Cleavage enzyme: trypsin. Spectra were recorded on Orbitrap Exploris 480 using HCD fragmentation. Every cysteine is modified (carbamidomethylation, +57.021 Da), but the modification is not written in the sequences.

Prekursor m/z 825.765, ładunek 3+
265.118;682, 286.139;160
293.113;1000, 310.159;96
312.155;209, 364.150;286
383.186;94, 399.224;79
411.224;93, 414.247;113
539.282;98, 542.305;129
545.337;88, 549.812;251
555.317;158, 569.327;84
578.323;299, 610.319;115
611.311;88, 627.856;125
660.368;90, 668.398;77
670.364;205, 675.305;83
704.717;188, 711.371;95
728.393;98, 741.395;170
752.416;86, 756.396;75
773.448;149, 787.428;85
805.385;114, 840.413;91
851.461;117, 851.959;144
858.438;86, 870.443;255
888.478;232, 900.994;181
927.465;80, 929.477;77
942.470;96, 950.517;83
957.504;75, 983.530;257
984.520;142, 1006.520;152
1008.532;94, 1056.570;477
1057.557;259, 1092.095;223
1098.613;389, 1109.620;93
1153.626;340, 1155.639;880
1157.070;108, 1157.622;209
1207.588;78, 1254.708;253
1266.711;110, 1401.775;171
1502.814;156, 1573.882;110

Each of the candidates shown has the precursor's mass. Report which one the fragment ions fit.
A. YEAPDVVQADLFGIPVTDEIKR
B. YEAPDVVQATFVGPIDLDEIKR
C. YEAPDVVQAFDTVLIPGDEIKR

B (YEAPDVVQATFVGPIDLDEIKR). b and y ions matched to peaks: 13 for A, 20 for B and 13 for C.

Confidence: almost certain
Matched peaks: y4 at 545.337, y5 at 660.368, y6 at 773.448, y7 at 888.478, y9 at 1098.613, y9++ at 549.812, y10 at 1155.639, y10++ at 578.323, y11 at 1254.708, y11++ at 627.856, y12 at 1401.775, y13 at 1502.814, y14++ at 787.428, y15++ at 851.461, y16++ at 900.994, y19++ at 1056.570, y19+++ at 704.717, y20++ at 1092.095, y20+++ at 728.393, b2 at 293.113, b3 at 364.150, b6 at 675.305, a2 at 265.118, internal-PDV at 312.155, internal-PDVV at 411.224, internal-PDVVQ at 539.282, internal-PDVVQA at 610.319, y15++ iso1 at 851.959